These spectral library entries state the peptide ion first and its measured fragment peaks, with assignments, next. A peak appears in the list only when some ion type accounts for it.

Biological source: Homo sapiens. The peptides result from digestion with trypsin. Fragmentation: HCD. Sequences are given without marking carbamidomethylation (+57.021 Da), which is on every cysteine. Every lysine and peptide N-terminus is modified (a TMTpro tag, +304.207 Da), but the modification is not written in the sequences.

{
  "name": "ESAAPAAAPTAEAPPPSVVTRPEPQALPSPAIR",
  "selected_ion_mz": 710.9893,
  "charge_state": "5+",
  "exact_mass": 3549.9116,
  "peaks": [[141.102, 109, "internal AP-28"], [169.097, 187, "internal AP"], [171.112, 66, "internal PT-28"], [173.092, 40, "internal TA"], [175.119, 118, "y1"], [181.097, 103, "internal PT-18"], [185.092, 46, "internal PS"], [195.113, 48, "internal PP"], [199.107, 90, "internal PT"], [201.087, 55, "internal AE"], [240.134, 168, "internal AAP"], [252.134, 125, "internal APT-18"], [270.144, 77, "internal APT"], [272.124, 55, "internal AEA"], [311.171, 66, "internal AAPA"], [320.692, 47, "y6(2+)"], [399.187, 168, "internal PTAE"], [434.258, 55, "b1"], [439.266, 42, "y4-17"], [452.213, 42, "internal PEPQ"], [456.292, 82, "y4"], [470.224, 159, "internal PTAEA"], [521.290, 80, "b2"], [564.333, 40, "a3"], [567.276, 44, "internal PTAEAP"], [592.327, 325, "b3"], [635.369, 59, "a4"], [640.376, 509, "y6"], [663.363, 999, "b4"], [671.380, 177, "y19(3+)"], [671.714, 256, "y19(3+) 13C"], [703.730, 70, "y20(3+)"], [704.065, 103, "y20(3+) 13C"], [766.929, 44, "y14(2+)"], [816.463, 81, "y15(2+)"], [824.497, 39, "y8"], [831.454, 139, "b6"], [865.998, 61, "y16(2+)"], [866.495, 72, "y16(2+) 13C"], [902.490, 188, "b7"], [909.513, 115, "y17(2+)"], [949.534, 52, "y18-17(2+)"], [958.040, 494, "y18(2+)"], [973.527, 367, "b8"], [998.057, 66, "y19-17(2+)"], [1006.566, 369, "y19(2+)"], [1046.584, 68, "y20-17(2+)"], [1049.608, 81, "y10"], [1055.092, 401, "y20(2+)"], [1055.593, 582, "y20(2+) 13C"], [1090.611, 73, "y21(2+)"], [1091.112, 115, "y21(2+) 13C"], [1275.703, 86, "y12"]]
}
Est. probability: 99%

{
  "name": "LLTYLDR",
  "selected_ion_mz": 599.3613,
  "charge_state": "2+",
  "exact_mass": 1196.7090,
  "peaks": [[112.087, 64, "immonium R-17"], [136.075, 246, "immonium Y"], [157.108, 25, "y1-18"], [158.092, 102, "y1-17"], [175.119, 999, "y1"], [229.117, 20, "internal LD"], [237.123, 29, "internal TY-28"], [265.118, 46, "internal TY"], [273.119, 108, "y2-17"], [290.146, 38, "y2"], [305.215, 58, "tag ion"], [360.192, 44, "internal LTY-18"], [378.202, 32, "internal LTY"], [386.203, 73, "y3-17"], [390.304, 76, "a1"], [392.181, 25, "internal YLD"], [403.229, 41, "y3"], [418.299, 179, "b1"], [531.383, 143, "b2"], [549.265, 29, "y4-17"], [566.290, 43, "y4"], [614.421, 83, "b3-18"], [632.430, 229, "b3"], [667.339, 66, "y5"], [763.394, 20, "y6-17"], [767.498, 34, "a4"], [777.484, 55, "b4-18"], [780.422, 98, "y6"], [795.494, 118, "b4"], [908.583, 23, "b5"]]
}
Est. probability: 99%

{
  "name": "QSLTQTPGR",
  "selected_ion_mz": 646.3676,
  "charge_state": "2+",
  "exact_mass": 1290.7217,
  "peaks": [[112.087, 128, "immonium R-17"], [158.092, 132, "y1-17"], [175.119, 517, "y1"], [305.216, 163, "tag ion"], [312.166, 999, "y3-17"], [329.193, 841, "y3"], [405.280, 116, "a1"], [413.213, 203, "y4-17"], [430.238, 235, "y4"], [433.274, 535, "b1"], [520.306, 353, "b2"], [558.297, 113, "y5"], [605.391, 127, "a3"], [615.379, 107, "b3-18"], [633.389, 496, "b3"], [637.360, 178, "p-18(2+)"], [637.857, 213, "p-17(2+)"], [659.348, 274, "y6"], [716.427, 208, "b4-18"], [734.437, 407, "b4"], [772.428, 201, "y7"], [844.492, 119, "b5-18"], [859.460, 722, "y8"], [862.495, 376, "b5"], [935.546, 98, "a6"], [963.542, 244, "b6"]]
}
Est. probability: 99%